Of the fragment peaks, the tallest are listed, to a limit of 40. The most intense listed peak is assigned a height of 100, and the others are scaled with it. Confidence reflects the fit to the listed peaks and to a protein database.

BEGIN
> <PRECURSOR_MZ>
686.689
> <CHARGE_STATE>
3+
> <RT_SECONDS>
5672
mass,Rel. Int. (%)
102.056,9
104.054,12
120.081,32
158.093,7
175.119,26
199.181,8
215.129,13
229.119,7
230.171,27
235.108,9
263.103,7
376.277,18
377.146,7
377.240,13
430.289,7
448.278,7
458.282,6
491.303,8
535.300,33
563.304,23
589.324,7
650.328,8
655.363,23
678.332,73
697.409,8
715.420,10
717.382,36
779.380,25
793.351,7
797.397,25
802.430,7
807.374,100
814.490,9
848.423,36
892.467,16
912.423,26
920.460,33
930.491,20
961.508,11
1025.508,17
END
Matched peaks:
102.056	imm(E)
120.081	imm(F)
158.093	y1-NH3+
175.119	y1+
229.119	int ID
230.171	cleaved tag
235.108	int DF-CO
263.103	int DF
377.146	int FDN
377.240	b1+
448.278	b2+
535.300	y4+
563.304	b3+
650.328	y5+
678.332	b4+
779.380	y6-H2O+
797.397	y6+
807.374	b5+
892.467	a6+
912.423	y7+
920.460	b6+
1025.508	y8+
Match: (tmt)-FADDELIIDFDNFVR
Chance of being right: 99%
Mods: a TMT 6/10/11-plex tag on the N-terminus; Formula: C92[13C]4H141N20[15N]O29; Calculated mass: 2057.0309 Da; Observed mass: 2057.045 Da; Residues the ladder does not order: N12-V14

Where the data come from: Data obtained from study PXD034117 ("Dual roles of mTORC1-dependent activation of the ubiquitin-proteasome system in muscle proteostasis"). Sample species: Mus musculus. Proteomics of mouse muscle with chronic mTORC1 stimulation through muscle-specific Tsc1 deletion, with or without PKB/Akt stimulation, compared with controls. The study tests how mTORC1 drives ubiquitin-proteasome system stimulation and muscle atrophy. Recorded for this sample: material: skeletal muscle. The digest was prepared with trypsin. The instrument in this experiment was Q Exactive HF.